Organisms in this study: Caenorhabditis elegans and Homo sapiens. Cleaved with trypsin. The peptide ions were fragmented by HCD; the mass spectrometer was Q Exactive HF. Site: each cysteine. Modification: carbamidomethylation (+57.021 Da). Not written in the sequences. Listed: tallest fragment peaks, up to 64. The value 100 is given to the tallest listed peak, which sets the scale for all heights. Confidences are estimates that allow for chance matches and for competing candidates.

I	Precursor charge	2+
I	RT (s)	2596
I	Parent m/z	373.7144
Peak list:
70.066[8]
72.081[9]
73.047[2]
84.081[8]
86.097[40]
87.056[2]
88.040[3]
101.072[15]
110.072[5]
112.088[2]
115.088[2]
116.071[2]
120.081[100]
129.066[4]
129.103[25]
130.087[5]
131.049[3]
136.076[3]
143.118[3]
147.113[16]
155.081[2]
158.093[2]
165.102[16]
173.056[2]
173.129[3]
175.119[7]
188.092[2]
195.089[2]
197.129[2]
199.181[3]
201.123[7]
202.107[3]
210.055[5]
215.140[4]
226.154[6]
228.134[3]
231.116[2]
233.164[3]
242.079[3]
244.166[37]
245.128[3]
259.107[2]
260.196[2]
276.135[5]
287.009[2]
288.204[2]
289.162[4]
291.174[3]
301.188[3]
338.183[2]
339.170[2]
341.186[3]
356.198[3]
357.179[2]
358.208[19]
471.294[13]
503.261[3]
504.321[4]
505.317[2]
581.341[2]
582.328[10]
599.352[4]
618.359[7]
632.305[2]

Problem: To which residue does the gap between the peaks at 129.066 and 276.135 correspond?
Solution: A residue mass of 147.068, that of phenylalanine (F), matches the observed gap of 147.069.

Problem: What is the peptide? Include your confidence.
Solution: GAFLGGPK 99%

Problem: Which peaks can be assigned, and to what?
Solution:
m/z 147.113: y1
m/z 244.166: y2
m/z 301.188: y3
m/z 358.208: y4
m/z 471.294: y5
m/z 618.359: y6
m/z 129.066: b2
m/z 276.135: b3
m/z 503.261: b6
m/z 129.103: y1-H2O
m/z 130.087: y1-NH3
m/z 226.154: y2-H2O
m/z 341.186: y4-NH3
m/z 101.072: a2
m/z 155.081: internal GP
m/z 228.134: internal LGG
m/z 70.066: immonium P
m/z 84.081: immonium K-NH3
m/z 86.097: immonium L/I
m/z 120.081: immonium F